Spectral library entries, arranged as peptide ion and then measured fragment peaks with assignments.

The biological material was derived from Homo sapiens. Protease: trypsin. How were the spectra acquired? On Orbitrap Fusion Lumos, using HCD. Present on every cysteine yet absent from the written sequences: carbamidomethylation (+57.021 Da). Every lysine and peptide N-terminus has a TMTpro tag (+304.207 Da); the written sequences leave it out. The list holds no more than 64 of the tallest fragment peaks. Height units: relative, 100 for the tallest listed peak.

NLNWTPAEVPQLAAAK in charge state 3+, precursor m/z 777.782
110.071   4
115.087   7
120.081   4
141.102   5
159.092   8 "immonium W"
169.097   14
178.407   100
178.413   10
178.416   4
198.124   7
226.118   45
230.170   6
233.180   3
270.145   5 "internal TPA"
298.140   34 "internal PAE"
305.214   6 "cleaved tag"
339.203   23 "internal PQL"
369.213   3
397.208   8 "internal PAEV"
410.240   11 "internal PQLA"
419.257   7 "b_1"
451.320   40 "y_1"
467.259   5
482.279   3
501.817   6 "y_7++"
502.319   9
522.357   35 "y_2"
532.342   9 "b_2"
564.404   4
583.363   5
583.864   7
593.394   34 "y_3"
600.812   9
622.390   3
646.384   25 "b_3"
664.431   32 "y_4"
692.074   4
717.447   10
724.762   4
737.415   4
804.461   9
814.435   4
830.530   4
832.463   23 "b_4"
889.486   4
901.567   4
905.516   3 "a_5"
906.517   3 "a_5 isotope"
915.498   5 "b_5-H2O"
916.497   6
919.543   4
933.510   47 "b_5"
934.513   53 "b_5 isotope"
968.578   5
1002.625   27 "y_7"
1003.628   28 "y_7 isotope"
1101.597   3 "b_7"
1102.601   3 "b_7 isotope"
1214.622   3
1230.641   14 "b_8"
1231.646   22
1329.711   9 "b_9"
1330.713   23
1400.829   3
ID confidence: almost certain, 99%

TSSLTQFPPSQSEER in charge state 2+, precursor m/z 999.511
111.055   9
111.059   6
111.111   4
175.119   19 "y_1"
178.408   73
230.170   12
233.180   4
246.156   9
304.162   13 "y_2"
305.215   7 "cleaved tag"
375.199   15
406.263   18 "b_1"
420.242   16
493.295   8 "b_2"
520.236   4 "y_4"
534.285   9
580.327   15 "b_3"
665.416   6 "a_4"
675.399   4 "b_4-H2O"
693.411   20 "b_4"
735.326   4 "y_6"
755.320   5
789.919   7
794.458   16 "b_5"
811.485   4
832.379   15 "y_7"
869.399   7
894.522   7 "a_6"
904.506   11 "b_6-H2O"
911.422   4 "y_8-H2O"
912.405   22 "y_8-NH3"
922.516   38 "b_6"
929.432   100 "y_8"
977.499   7
990.507   24 "p-H2O++"
1025.594   4
1041.589   13 "a_7"
1069.584   60 "b_7"
1076.499   25 "y_9"
1111.573   4
1187.533   4 "y_10-NH3"
1204.557   13 "y_10"
1210.640   4
1211.644   6
1305.606   25 "y_11"
1418.690   10 "y_12"
1463.782   8
1464.785   15
1505.721   14 "y_13"
1577.825   9
1578.828   20
1592.752   26 "y_14"
1623.871   4
1693.808   8
1765.846   5
1768.850   10
1819.858   11
1823.887   9 "b_14"
1835.886   16
1836.884   53
1837.879   73
1840.890   39
1841.899   49
1842.900   69
ID confidence: almost certain, 99%

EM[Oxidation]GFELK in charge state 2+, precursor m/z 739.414
178.404   8
178.411   21
230.170   8
232.177   2
233.180   3
305.215   6 "cleaved tag"
387.246   2
388.289   2
392.247   3
406.262   7 "a_1"
434.257   11 "b_1"
451.321   14 "y_1"
505.331   4
517.295   2 "b_2-CH4SO"
564.405   9 "y_2"
581.293   2 "b_2"
623.857   2
657.896   1
664.342   5
664.398   12
667.375   2
676.431   2
693.391   2
693.447   6 "y_3"
698.410   2
707.416   100 "p-CH4SO++"
721.384   3 "b_4-CH4SO"
730.410   2 "p-H2O++"
731.903   4
773.485   4
785.383   2 "b_4"
814.463   2
822.433   1
840.517   3 "y_4"
850.427   9 "b_5-CH4SO"
870.537   3
897.537   6 "y_5"
914.425   6 "b_5"
963.511   7 "b_6-CH4SO"
973.474   3
980.574   9 "y_6-CH4SO"
1027.510   4 "b_6"
1044.572   2 "y_6"
1109.615   3
1173.611   2
1181.651   3
1184.660   4
1235.670   2
1240.692   2
1241.687   2
1248.656   2
1251.696   6
1252.689   20
1253.687   23
1256.697   14
1257.700   16
1258.705   23
1299.663   1
1315.678   3
1316.680   11
1317.678   11
1320.687   7
1321.691   9
1322.695   11
ID confidence: almost certain, 99%